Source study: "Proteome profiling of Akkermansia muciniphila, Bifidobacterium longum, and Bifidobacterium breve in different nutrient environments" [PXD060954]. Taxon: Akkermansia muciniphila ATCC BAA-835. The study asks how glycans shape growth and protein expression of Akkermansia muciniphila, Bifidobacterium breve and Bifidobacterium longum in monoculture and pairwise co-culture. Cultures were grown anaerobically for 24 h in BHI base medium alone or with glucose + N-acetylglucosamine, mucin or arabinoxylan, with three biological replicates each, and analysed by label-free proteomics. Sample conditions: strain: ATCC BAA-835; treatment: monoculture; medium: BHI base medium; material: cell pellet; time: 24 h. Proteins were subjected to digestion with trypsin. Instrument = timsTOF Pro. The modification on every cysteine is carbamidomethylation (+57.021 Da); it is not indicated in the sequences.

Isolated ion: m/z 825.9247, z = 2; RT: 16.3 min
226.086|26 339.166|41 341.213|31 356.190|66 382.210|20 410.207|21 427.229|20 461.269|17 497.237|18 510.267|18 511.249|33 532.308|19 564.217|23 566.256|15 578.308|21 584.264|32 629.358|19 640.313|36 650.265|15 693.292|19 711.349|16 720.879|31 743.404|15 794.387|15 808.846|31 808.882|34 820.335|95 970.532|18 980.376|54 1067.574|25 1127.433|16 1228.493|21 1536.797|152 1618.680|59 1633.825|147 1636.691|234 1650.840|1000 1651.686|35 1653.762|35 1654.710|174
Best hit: NPN[Deamidated]GLSPLNNPASNLK
Match confidence: 85%
Other candidates: -
Formula: C70H115N21O25
Error: -1.5 ppm
Matched intensity: 49%
Backbone bonds with an ion: 8 of 15
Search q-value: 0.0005
Protein match: Glycosyl transferase family 51 (Amuc_2122, B2UPQ3)
Protein positions: 234-249
Explained peaks:
461.269  y4
532.308  y5 +A
629.358  y6 +P
743.404  y7 +N
970.532  y9 +LN
1067.574  y10 +P
1536.797  y15
497.237  b5
584.264  b6 +S
566.256  b6-H2O
1650.840  p